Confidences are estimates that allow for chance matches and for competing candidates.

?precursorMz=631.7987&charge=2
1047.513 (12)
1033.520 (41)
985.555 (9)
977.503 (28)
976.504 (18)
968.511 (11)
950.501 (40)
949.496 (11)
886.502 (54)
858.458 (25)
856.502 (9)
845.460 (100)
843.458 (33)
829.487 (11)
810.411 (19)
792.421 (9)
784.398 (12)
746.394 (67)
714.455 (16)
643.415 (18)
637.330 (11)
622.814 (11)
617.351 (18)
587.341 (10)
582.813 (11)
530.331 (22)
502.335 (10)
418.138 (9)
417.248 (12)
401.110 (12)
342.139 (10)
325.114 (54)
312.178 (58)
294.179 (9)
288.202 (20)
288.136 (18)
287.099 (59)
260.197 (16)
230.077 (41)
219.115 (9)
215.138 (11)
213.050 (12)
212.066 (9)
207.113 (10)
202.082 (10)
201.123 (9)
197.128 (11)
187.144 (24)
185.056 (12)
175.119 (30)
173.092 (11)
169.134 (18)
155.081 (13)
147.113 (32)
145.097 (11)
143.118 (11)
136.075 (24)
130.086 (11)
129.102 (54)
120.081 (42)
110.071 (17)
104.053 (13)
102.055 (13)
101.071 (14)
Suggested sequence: DNGMVEDLELK (high, 99%)
Mods: none | Molecular formula: C52H87N13O21S | Precursor error: -2.5 ppm | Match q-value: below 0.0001 | Precursor neutral mass: 1261.583 Da | Residues whose order the peaks leave open: D1-N2, D7-E9
Explained peaks:
1047.513 (12) "?"
1033.520 (41) "y9"
985.555 (9) "?"
977.503 (28) "?"
976.504 (18) "y8"
968.511 (11) "?"
950.501 (40) "?"
949.496 (11) "?"
886.502 (54) "?"
858.458 (25) "?"
856.502 (9) "?"
845.460 (100) "y7"
843.458 (33) "?"
829.487 (11) "?"
810.411 (19) "?"
792.421 (9) "?"
784.398 (12) "?"
746.394 (67) "y6"
714.455 (16) "?"
643.415 (18) "?"
637.330 (11) "?"
622.814 (11) "?"
617.351 (18) "y5"
587.341 (10) "?"
582.813 (11) "?"
530.331 (22) "?"
502.335 (10) "?"
418.138 (9) "b4"
417.248 (12) "?"
401.110 (12) "b4-NH3"
342.139 (10) "?"
325.114 (54) "?"
312.178 (58) "?"
294.179 (9) "?"
288.202 (20) "?"
288.136 (18) "int(GMV)"
287.099 (59) "b3"
260.197 (16) "y2"
230.077 (41) "b2"
219.115 (9) "?"
215.138 (11) "?"
213.050 (12) "b2-NH3"
212.066 (9) "b2-H2O"
207.113 (10) "?"
202.082 (10) "a2"
201.123 (9) "?"
197.128 (11) "?"
187.144 (24) "?"
185.056 (12) "?"
175.119 (30) "?"
173.092 (11) "?"
169.134 (18) "?"
155.081 (13) "?"
147.113 (32) "y1"
145.097 (11) "?"
143.118 (11) "?"
136.075 (24) "?"
130.086 (11) "y1-NH3"
129.102 (54) "y1-H2O"
120.081 (42) "?"
110.071 (17) "?"
104.053 (13) "imm. M"
102.055 (13) "imm. E"
101.071 (14) "?"
Further peaks fit a co-eluting peptide: GKGEPGIGGGPVGDALIEIR, charge 3, m/z 631.35; its peaks: y1 at 175.119, y2 at 288.202, y3 at 417.248, y4 at 530.331, y5 at 643.415, y6 at 714.455, b10 at 810.411, y8 at 886.502

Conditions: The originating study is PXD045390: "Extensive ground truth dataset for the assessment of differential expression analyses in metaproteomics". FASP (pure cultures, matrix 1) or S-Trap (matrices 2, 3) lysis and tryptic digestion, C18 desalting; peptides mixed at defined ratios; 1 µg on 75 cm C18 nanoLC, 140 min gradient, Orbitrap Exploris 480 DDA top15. Proteolysis was carried out with trypsin. The measurements used Orbitrap Exploris 480 as the mass spectrometer and HCD for fragmentation.